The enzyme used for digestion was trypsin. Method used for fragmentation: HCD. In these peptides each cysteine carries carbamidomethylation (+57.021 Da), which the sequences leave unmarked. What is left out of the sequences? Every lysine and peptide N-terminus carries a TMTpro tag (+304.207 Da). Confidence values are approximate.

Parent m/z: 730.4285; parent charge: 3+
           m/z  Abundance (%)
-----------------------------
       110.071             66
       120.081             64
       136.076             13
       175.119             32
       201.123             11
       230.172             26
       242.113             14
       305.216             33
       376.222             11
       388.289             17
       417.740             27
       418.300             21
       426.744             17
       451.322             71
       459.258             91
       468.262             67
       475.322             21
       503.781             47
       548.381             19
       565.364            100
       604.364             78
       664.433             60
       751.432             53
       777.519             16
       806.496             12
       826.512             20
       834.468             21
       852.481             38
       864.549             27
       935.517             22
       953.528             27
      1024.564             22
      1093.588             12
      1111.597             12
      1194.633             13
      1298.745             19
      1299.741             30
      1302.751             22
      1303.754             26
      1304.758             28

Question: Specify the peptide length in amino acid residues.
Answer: A total of 15 residues.

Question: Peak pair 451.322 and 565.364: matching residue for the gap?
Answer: Between the peaks lies a gap of 114.042, matching asparagine (N), for which the residue mass is 114.043.

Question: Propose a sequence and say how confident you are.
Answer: GIEFTTASTLSLVNK (prob. 99%)

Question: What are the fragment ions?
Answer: 565.364 y2, 604.364 b3, 451.322 y1, 120.081 imm(F), 664.433 y3, 751.432 b4, 852.481 b5, 305.216 whole tag, 953.528 b6, 864.549 y5, 1024.564 b7, 935.517 b6-H2O, 475.322 b2, 834.468 b5-H2O, 777.519 y4, 1194.633 b9-H2O, 1111.597 b8, 1093.588 b8-H2O, 201.123 LS internal

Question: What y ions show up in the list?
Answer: y1, y2, y3, y4 and y5.

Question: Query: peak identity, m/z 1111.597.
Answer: You are looking at b8 at m/z 1111.597, which corresponds to the first 8 residues (GIEFTTAS), charge 1+.